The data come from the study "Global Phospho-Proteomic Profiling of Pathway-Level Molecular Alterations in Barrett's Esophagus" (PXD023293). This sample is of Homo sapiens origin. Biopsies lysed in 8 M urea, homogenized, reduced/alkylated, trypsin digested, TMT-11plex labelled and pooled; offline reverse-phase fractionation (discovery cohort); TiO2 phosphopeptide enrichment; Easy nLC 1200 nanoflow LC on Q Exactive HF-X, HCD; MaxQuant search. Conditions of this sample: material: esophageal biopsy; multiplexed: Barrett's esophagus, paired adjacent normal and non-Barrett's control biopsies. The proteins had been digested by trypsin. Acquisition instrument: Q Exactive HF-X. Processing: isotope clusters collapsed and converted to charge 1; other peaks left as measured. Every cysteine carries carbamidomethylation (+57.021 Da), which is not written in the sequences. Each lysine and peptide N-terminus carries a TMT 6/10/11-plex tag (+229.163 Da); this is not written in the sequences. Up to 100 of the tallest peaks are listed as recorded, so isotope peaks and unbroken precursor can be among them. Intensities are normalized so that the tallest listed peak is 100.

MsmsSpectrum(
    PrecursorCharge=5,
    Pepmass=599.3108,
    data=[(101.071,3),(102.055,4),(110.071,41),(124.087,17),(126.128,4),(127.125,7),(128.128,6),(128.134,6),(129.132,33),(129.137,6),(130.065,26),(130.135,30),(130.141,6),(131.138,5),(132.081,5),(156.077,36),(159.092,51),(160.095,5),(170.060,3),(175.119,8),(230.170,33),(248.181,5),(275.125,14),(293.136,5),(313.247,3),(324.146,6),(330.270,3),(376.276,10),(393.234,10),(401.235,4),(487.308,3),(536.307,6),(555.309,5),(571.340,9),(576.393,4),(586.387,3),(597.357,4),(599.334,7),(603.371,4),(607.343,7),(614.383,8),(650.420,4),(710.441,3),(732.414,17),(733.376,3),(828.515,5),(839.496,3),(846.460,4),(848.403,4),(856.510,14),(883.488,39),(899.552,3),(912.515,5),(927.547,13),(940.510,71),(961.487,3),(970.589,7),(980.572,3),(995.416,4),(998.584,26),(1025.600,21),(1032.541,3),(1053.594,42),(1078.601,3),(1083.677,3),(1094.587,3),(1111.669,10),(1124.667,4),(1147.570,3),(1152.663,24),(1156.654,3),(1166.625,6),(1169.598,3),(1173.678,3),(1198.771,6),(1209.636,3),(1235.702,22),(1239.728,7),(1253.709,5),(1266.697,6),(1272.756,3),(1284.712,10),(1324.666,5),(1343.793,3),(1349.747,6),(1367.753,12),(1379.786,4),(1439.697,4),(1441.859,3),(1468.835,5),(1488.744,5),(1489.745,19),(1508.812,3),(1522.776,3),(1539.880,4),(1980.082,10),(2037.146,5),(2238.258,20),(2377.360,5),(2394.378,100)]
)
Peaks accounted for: 156.077 y1, 293.136 y2, 1078.601 y6, 1209.636 y7, 1324.666 y8, 1439.697 y9, 393.234 b1, 603.371 b3, 732.414 b4, 1152.663 b8, 1253.709 b9, 1367.753 b10, 275.125 y2-H2O, 1235.702 b9-H2O, 1349.747 b10-H2O, 1124.667 a8, 733.376 internal DMEK, 102.055 E immonium, 110.071 H immonium, 159.092 W immonium, 230.170 intact tag, 126.128 tag reporter, 127.125 tag reporter, 128.128 tag reporter, 128.134 tag reporter, 129.132 tag reporter, 129.137 tag reporter, 130.135 tag reporter, 130.141 tag reporter, 131.138 tag reporter, 160.095 W immonium M+1
Leading candidate: YPIEHGIITNWDDMEKIWHH
Reliability: near certain
Modified residues: only the fixed ones | Chemical formula: C133[13C]8H204N32[15N]2O36S | Mass error: +2.3 ppm | Matched intensity: 38% | Cleavages seen: 12 of 19 | Observed mass: 2991.518 Da | Specificity: one end was not made by the enzyme